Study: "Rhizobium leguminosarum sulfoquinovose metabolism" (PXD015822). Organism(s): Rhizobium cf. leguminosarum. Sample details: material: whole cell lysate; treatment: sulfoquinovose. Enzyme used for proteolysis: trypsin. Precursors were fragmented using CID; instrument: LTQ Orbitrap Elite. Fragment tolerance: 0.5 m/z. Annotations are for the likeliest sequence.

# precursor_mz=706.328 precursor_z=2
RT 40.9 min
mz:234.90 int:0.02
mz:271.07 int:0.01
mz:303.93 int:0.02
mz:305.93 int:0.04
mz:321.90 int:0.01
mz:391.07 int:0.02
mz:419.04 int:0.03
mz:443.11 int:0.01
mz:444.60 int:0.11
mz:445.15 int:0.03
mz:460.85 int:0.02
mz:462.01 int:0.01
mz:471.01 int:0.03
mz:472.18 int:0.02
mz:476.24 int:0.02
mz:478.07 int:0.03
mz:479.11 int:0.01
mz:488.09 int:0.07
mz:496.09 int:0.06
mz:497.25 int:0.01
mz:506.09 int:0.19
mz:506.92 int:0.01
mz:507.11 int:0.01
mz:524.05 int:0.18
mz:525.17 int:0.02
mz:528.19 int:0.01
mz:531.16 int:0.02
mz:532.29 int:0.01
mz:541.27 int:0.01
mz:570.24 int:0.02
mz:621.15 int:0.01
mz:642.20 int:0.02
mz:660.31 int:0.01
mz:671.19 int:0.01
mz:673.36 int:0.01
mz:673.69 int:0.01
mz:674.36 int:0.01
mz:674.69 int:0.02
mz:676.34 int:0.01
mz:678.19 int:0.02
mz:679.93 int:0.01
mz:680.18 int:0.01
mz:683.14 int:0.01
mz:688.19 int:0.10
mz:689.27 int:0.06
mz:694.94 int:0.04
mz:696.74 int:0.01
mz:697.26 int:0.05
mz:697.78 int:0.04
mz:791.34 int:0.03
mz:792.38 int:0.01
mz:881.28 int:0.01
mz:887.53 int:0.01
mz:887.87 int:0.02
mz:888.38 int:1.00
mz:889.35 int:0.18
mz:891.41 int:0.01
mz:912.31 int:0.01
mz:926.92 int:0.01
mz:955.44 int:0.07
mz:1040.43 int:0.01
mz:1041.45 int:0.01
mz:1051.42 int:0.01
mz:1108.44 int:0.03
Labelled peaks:
- y7++, 444.60
- a5, 496.09
- b5-H2O, 506.09
- b5-H2O isotope, 506.92
- b5, 524.05
- b5 isotope, 525.17
- parent-H2O++, 697.26
- y6, 791.34
- y6 isotope, 792.38
- y7, 888.38
- y7 isotope, 889.35
Best match: TSDGYPPYNIER
ID confidence: almost certain, 99%
Backbone bonds with an ion: 2 of 11; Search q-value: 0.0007; Protein: Hsp20 family protein (HLI17_08560, A0A7Y2R2U5)